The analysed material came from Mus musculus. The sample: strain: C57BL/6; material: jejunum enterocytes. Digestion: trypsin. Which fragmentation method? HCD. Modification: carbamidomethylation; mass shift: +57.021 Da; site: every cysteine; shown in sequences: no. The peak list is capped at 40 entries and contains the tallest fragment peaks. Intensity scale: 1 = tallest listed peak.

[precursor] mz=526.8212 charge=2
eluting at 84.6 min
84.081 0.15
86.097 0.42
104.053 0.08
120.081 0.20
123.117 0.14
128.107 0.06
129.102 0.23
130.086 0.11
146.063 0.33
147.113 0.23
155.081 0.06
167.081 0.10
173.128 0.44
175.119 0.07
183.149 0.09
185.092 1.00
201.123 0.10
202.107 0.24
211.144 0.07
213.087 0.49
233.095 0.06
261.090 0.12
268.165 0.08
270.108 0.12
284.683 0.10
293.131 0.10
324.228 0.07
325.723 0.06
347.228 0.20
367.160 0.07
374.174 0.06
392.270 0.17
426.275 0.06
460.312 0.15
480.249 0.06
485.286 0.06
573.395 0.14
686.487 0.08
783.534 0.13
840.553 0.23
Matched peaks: 147.113 [y1+ +K], 347.228 [y3+ +SL], 460.312 [y4+ +I], 573.395 [y5+ +L], 783.534 [y7+ +PL], 392.270 [y7++], 840.553 [y8+ +G], 213.087 [b2+ +[Delta:H(2)C(2)]-DA], 270.108 [b3+ +G], 367.160 [b4+ +P], 480.249 [b5+ +L], 129.102 [y1-H2O+], 130.086 [y1-NH3+], 185.092 [a2+], 155.081 [internal-GP], 173.128 [internal-IS-CO], 183.149 [internal-PL-CO], 201.123 [internal-IS], 211.144 [internal-PL], 268.165 [internal-GPL], 324.228 [internal-PLL], 84.081 [immonium K-NH3], 86.097 [immonium L/I]
Leading candidate: [Delta:H(2)C(2)]-DAGPLLISLK
Confidence in the match: good
Competing matches: nothing close
Mods: an acetaldehyde adduct on the N-terminus | Precursor error: +0.1 ppm | Protein: Coronin-1A (Coro1a, O89053) | Residues: 384-393 | Organism: Mus musculus